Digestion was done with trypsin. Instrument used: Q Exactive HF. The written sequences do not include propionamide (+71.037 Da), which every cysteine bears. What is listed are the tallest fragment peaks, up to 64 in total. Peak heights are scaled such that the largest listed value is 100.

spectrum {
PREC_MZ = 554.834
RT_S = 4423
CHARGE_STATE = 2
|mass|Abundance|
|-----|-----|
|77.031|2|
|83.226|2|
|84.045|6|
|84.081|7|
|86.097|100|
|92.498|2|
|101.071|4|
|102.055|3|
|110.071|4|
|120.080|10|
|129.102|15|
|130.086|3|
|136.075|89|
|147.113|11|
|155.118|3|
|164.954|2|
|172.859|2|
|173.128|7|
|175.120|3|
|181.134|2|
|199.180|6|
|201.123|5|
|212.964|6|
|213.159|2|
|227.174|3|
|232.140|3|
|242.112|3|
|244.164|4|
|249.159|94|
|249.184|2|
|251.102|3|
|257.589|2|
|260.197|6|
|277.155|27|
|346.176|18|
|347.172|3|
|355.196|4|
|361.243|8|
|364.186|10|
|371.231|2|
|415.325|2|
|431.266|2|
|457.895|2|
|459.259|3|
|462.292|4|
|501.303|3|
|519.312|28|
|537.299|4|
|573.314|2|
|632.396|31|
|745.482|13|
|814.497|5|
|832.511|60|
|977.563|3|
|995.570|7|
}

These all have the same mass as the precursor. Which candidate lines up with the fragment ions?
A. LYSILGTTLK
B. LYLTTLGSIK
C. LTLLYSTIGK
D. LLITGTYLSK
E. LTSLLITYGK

Which one? A, LYSILGTTLK. Number of matched b and y ions: 11 for A, 5 for B, 2 for C, 3 for D and 2 for E.

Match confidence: high
Ion assignments:
| m/z | ion |
|---|---|
| 147.11 | y_1 +K |
| 260.20 | y_2 +L |
| 361.24 | y_3 +T |
| 462.29 | y_4 +T |
| 519.31 | y_5 +G |
| 632.40 | y_6 +L |
| 745.48 | y_7 +I |
| 832.51 | y_8 +S |
| 995.57 | y_9 +Y |
| 277.16 | b_2 +LY |
| 364.19 | b_3 +S |
| 129.10 | y_1-H2O |
| 130.09 | y_1-NH3 |
| 501.30 | y_5-H2O |
| 814.50 | y_8-H2O |
| 977.56 | y_9-H2O |
| 346.18 | b_3-H2O |
| 459.26 | b_4-H2O |
| 249.16 | a_2 |
| 173.13 | int(SI-CO) |
| 199.18 | int(IL-CO) |
| 201.12 | int(SI) |
| 227.17 | int(IL) |
| 251.10 | int(YS) |
| 371.23 | int(SILG) |
| 84.08 | immonium K-NH3 |
| 86.10 | immonium L/I |
| 136.08 | immonium Y |